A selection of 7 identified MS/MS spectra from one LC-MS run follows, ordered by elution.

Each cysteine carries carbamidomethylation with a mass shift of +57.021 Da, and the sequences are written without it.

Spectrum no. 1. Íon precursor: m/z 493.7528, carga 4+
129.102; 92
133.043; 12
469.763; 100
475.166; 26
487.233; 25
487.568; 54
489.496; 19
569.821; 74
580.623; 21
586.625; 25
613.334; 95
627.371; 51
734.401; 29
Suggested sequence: SKCEELSSLHGQLKEAR (0.90)
Modifications: only the fixed ones
Error: -1.2 ppm
Intensity explained: 53%
Peak annotations: 133.043 is immonium C(cam), 469.763 is y8++, 489.496 is prec-NH3++++, 569.821 is y10++, 613.334 is y11++, 734.401 is y13++

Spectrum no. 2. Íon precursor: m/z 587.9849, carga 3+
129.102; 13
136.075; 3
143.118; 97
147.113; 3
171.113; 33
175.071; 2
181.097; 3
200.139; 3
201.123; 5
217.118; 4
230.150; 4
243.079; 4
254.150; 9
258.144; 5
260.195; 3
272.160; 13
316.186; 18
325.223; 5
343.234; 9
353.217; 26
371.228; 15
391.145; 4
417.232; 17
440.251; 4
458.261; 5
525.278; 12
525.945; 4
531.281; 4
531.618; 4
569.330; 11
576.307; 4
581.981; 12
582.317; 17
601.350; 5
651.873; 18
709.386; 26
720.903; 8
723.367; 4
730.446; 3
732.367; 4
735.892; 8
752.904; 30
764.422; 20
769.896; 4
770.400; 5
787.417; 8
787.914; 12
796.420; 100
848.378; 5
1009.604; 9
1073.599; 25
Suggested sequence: GLSSDTKPM(+15.99)VNLDKLK (0.99)
Modifications: oxidation on M9
Error: -0.8 ppm
Intensity explained: 70%
Peak annotations: 129.102 is y1-H2O, 143.118 is a2, 147.113 is y1, 171.113 is b2, 175.071 is internal SS, 201.123 is internal LS, 230.150 is a3, 258.144 is b3, 260.195 is y2, 391.145 is internal SSDT, 531.281 is y14+++, 531.618 is y14+++ isotope, 581.981 is prec-H2O+++, 582.317 is prec-H2O+++ isotope, 601.350 is y10++, 651.873 is y11++, 709.386 is y12++, 720.903 is y13-CH4SO++, 730.446 is y6, 752.904 is y13++, 764.422 is y14-CH4SO++, 787.417 is y14-H2O++, 787.914 is y14-NH3++, 796.420 is y14++, 1009.604 is y9-CH4SO, 1073.599 is y9

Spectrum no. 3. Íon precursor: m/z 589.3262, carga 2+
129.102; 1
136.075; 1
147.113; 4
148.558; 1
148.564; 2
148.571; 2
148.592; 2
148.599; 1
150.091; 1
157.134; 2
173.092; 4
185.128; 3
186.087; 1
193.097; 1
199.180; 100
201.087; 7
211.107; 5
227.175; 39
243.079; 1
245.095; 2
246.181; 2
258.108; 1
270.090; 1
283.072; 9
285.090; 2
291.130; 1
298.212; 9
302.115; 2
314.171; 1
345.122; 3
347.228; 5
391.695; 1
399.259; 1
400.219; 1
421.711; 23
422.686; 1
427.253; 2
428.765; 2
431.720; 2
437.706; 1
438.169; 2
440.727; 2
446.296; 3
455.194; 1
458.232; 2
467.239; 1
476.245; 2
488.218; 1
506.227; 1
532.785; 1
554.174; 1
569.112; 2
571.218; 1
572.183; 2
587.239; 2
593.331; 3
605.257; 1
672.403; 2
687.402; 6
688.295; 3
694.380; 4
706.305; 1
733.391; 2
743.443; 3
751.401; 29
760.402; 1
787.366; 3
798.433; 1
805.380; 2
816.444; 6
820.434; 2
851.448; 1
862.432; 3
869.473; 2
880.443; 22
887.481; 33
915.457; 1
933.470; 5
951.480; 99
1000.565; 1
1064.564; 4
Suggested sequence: LIAEGTM(+15.99)VTVK (0.99)
Modifications: oxidation on M7
Error: -3.9 ppm
Intensity explained: 79%
Peak annotations: 129.102 is y1-H2O, 147.113 is y1, 157.134 is internal IA-CO, 173.092 is internal AE-CO, 185.128 is internal IA, 199.180 is a2, 201.087 is internal AE, 227.175 is b2, 246.181 is y2, 258.108 is internal AEG, 298.212 is b3, 314.171 is internal IAE, 347.228 is y3, 399.259 is a4, 427.253 is b4, 431.720 is y8-H2O++, 440.727 is y8++, 446.296 is y4, 467.239 is y9-H2O++, 476.245 is y9++, 532.785 is y10++, 593.331 is y5, 687.402 is y7-CH4SO, 694.380 is y6, 733.391 is y7-H2O, 751.401 is y7, 816.444 is y8-CH4SO, 862.432 is y8-H2O, 880.443 is y8, 887.481 is y9-CH4SO, 933.470 is y9-H2O, 951.480 is y9, 1000.565 is y10-CH4SO, 1064.564 is y10

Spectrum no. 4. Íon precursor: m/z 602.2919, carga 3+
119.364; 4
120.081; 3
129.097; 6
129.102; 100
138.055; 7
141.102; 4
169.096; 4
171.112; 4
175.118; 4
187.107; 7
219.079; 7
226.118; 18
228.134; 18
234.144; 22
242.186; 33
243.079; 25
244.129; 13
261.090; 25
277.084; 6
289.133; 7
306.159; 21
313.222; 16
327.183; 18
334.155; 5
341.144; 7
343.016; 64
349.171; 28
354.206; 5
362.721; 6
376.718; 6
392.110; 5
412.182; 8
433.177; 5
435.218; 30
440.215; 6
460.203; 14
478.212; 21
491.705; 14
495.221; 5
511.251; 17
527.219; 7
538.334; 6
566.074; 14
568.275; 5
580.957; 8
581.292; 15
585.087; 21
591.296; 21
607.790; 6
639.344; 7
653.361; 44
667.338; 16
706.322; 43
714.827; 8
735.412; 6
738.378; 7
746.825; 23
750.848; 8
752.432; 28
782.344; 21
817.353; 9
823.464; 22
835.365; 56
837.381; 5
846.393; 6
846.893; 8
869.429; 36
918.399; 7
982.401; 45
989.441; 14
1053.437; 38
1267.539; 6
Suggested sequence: IKAPQDVAM(+15.99)EDLEDKS (0.99)
Modifications: oxidation on M9
Error: -1.2 ppm
Intensity explained: 61%
Peak annotations: 141.102 is internal AP-CO, 169.096 is internal AP, 171.112 is internal VA, 219.079 is internal AM(+15.99), 226.118 is internal PQ, 234.144 is y2, 242.186 is b2, 244.129 is internal DK, 277.084 is internal M(+15.99)E, 313.222 is b3, 327.183 is b6++, 341.144 is internal PQD, 349.171 is y3, 376.718 is b7++, 392.110 is internal M(+15.99)ED, 412.182 is internal APQD, 433.177 is internal DVAM(+15.99), 440.215 is internal PQDV, 460.203 is y4-H2O, 478.212 is y4, 491.705 is y8++, 495.221 is y9-CH4SO++, 511.251 is internal PQDVA, 527.219 is y9++, 538.334 is b5, 580.957 is prec-CH4SO+++, 581.292 is prec-CH4SO+++ isotope, 591.296 is y5, 607.790 is b11++, 653.361 is b6, 706.322 is y6, 714.827 is y13-CH4SO++, 746.825 is y13++, 752.432 is b7, 782.344 is y14++, 817.353 is y7-H2O, 823.464 is b8, 835.365 is y7, 837.381 is y15-H2O++, 846.393 is y15++, 846.893 is y15++ isotope, 918.399 is y8-CH4SO, 982.401 is y8, 989.441 is y9-CH4SO, 1053.437 is y9, 1267.539 is y11

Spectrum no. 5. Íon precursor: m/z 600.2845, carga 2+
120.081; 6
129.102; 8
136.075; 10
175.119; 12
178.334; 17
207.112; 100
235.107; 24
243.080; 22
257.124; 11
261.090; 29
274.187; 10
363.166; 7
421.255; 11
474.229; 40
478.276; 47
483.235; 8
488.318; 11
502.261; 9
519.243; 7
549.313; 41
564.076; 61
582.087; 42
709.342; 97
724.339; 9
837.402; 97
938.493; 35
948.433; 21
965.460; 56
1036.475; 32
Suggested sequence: SFQQCAGFVR (0.99)
Modifications: only the fixed ones
Error: -0.7 ppm
Intensity explained: 62%
Peak annotations: 120.081 is immonium F, 175.119 is y1, 207.112 is a2, 235.107 is b2, 257.124 is internal QQ, 274.187 is y2, 363.166 is b3, 421.255 is y3, 478.276 is y4, 483.235 is y8++, 549.313 is y5, 709.342 is y6, 837.402 is y7, 948.433 is y8-NH3, 965.460 is y8

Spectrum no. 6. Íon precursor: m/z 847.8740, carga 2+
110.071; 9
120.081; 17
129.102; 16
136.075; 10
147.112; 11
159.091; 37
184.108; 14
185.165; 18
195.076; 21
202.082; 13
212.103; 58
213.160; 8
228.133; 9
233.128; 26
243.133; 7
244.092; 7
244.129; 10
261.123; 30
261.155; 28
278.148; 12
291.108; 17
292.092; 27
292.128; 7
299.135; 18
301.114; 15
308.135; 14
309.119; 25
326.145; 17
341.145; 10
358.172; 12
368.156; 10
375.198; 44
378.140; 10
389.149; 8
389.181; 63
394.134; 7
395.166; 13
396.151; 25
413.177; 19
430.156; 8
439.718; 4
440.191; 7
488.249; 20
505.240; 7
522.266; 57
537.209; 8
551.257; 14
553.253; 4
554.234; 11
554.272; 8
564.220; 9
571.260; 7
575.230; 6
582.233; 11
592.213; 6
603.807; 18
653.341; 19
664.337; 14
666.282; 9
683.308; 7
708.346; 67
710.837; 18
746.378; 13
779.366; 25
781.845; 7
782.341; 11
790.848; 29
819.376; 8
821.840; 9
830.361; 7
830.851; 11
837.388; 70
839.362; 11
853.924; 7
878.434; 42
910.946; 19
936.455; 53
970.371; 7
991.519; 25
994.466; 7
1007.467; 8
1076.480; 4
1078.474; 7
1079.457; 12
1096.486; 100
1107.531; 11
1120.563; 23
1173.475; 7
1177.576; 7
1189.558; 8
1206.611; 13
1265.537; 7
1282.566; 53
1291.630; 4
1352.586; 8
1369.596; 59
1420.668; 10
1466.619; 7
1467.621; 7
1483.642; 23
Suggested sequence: NPNSWCVEWFNNK (0.99)
Modifications: only the fixed ones
Error: +1.6 ppm
Intensity explained: 58%
Peak annotations: 120.081 is immonium F, 129.102 is y1-H2O, 147.112 is y1, 159.091 is immonium W, 184.108 is a2, 195.076 is b2-NH3, 202.082 is internal NS, 212.103 is b2, 244.129 is y2-NH3, 261.155 is y2, 299.135 is internal PNS, 308.135 is b3-H2O, 309.119 is b3-NH3, 326.145 is b3, 358.172 is y3-NH3, 375.198 is y3, 389.149 is internal CVE, 395.166 is b4-H2O, 396.151 is b4-NH3, 413.177 is b4, 505.240 is y4-NH3, 522.266 is y4, 575.230 is internal WCVE, 582.233 is b5-NH3, 708.346 is y5, 781.845 is y12-H2O++, 782.341 is y12-NH3++, 790.848 is y12++, 819.376 is y6-H2O, 837.388 is y6, 839.362 is prec-NH3++, 936.455 is y7, 970.371 is b8-NH3, 1078.474 is y8-H2O, 1079.457 is y8-NH3, 1096.486 is y8, 1173.475 is b9, 1265.537 is y9-NH3, 1282.566 is y9, 1369.596 is y10, 1466.619 is y11-NH3, 1467.621 is y11-NH3 isotope, 1483.642 is y11

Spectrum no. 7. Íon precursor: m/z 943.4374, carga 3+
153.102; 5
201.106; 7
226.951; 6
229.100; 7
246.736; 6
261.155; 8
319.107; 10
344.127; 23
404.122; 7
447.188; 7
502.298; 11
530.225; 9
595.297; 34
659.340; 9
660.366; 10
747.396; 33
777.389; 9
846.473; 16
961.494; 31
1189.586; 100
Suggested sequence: MLSDLVEFCDQMGLPMDVSSAGALNK (0.90)
Modifications: only the fixed ones
Error: +0.1 ppm
Intensity explained: 89%
Peak annotations: 201.106 is internal PM-CO, 229.100 is internal PM, 261.155 is y2, 344.127 is internal PMD, 404.122 is internal CDQ, 447.188 is b4, 502.298 is y5, 530.225 is internal PMDVS, 595.297 is y12++, 659.340 is b6, 660.366 is y7, 747.396 is y8, 846.473 is y9, 961.494 is y10, 1189.586 is y12

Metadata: Proteins were subjected to digestion with trypsin. Fragmentation was carried out by HCD, with Orbitrap Fusion Lumos as the instrument.